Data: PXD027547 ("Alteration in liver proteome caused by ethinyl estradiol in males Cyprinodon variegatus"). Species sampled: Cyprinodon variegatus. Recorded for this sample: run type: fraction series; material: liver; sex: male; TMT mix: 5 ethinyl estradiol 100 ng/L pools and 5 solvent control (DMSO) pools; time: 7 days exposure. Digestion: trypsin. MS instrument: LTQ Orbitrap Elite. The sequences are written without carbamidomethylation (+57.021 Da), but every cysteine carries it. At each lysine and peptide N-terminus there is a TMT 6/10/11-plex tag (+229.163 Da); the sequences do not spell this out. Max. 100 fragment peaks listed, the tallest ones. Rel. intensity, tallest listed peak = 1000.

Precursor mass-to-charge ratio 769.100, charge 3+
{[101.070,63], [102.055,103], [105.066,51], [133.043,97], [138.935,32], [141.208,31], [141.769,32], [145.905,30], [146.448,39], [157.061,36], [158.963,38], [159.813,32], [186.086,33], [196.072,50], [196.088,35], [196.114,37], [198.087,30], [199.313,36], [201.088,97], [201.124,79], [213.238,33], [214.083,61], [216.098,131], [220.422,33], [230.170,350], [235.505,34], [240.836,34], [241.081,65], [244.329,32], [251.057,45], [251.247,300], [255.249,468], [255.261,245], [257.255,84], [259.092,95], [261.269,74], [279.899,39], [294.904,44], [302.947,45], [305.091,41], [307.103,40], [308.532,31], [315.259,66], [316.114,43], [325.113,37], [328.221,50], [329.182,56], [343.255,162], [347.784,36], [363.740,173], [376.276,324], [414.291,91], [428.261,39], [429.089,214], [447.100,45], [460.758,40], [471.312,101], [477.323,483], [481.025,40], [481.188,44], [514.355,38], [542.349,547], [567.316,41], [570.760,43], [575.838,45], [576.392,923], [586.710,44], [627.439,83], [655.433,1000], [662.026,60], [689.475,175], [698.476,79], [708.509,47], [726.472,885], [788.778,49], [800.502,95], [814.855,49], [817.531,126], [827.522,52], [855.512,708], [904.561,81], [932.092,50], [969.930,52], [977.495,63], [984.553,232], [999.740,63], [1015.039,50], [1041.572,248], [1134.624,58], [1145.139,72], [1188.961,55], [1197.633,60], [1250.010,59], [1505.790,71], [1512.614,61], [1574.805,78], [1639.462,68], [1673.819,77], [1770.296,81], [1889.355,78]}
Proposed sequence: LAGALAEEGCSLSQIVTK
Posterior probability: 0.99
Modifications: only the fixed ones
Elemental formula: C94[13C]8H175N23[15N]2O32S
Monoisotopic mass: 2304.2765 Da
Share of listed intensity explained: 64%
Cleavages seen: 15 of 17
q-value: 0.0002
From protein: Triokinase/FMN cyclase (A0A3Q2CTX9)
Residues: 93-110
Taxon: Cyprinodon variegatus
Precursor neutral mass: 2304.278 Da
Stretches of unproven order: C10-L12
Assignments:
- 376.276: y1
- 477.323: y2
- 576.392: y3
- 689.475: y4
- 817.531: y5
- 904.561: y6
- 343.255: b1
- 414.291: b2
- 471.312: b3
- 542.349: b4
- 655.433: b5
- 726.472: b6
- 855.512: b7
- 984.553: b8
- 1041.572: b9
- 800.502: y5-17
- 315.259: a1
- 514.355: a4
- 627.439: a5
- 698.476: a6
- 827.522: a7
- 198.087: internal SQ-18
- 201.088: internal AE
- 201.124: internal SL
- 216.098: internal SQ
- 241.081: internal EE-18
- 259.092: internal EE
- 305.091: internal GCS
- 316.114: internal EEG
- 329.182: internal LSQ
- 101.070: imm Q
- 102.055: imm E
- 133.043: imm C(cam)
- 230.170: tag ion